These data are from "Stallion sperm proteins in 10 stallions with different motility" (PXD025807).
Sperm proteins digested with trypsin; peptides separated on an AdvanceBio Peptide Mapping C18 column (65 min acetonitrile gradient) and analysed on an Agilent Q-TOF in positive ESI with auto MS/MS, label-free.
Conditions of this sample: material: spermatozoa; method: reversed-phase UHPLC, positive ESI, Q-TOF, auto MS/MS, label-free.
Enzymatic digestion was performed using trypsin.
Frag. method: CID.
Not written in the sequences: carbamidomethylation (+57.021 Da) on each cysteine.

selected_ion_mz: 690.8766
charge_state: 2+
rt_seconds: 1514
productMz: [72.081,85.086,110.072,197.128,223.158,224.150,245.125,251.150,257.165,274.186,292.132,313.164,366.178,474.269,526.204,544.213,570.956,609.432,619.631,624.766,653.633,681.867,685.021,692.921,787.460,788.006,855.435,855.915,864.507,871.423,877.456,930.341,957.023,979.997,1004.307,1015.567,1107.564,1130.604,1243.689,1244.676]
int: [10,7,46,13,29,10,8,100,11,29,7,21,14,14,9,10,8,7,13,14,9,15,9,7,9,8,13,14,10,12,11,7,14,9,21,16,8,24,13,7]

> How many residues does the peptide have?
12 residues in total.

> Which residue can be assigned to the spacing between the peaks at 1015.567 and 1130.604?
It works out to 115.037, which fits aspartate (D) (residue mass 115.027).

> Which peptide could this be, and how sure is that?
HLDLDSIIAEVR
Estimated confidence: 99%

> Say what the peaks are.
| m/z | ion |
|---|---|
| 251.150 | b2 |
| 110.072 | H immonium |
| 223.158 | a2 |
| 274.186 | y2 |
| 1130.604 | y10 |
| 1015.567 | y9 |
| 681.867 | p-H2O^2 |
| 474.269 | y4 |
| 366.178 | b3 |
| 1243.689 | y11 |
| 72.081 | V immonium |
| 787.460 | y7 |
| 1107.564 | b10 |

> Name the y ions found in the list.
y2, y4, y7, y9, y10 and y11.

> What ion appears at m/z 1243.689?
m/z 1243.689 is y11: the last 11 residues (LDLDSIIAEVR), charge 1+.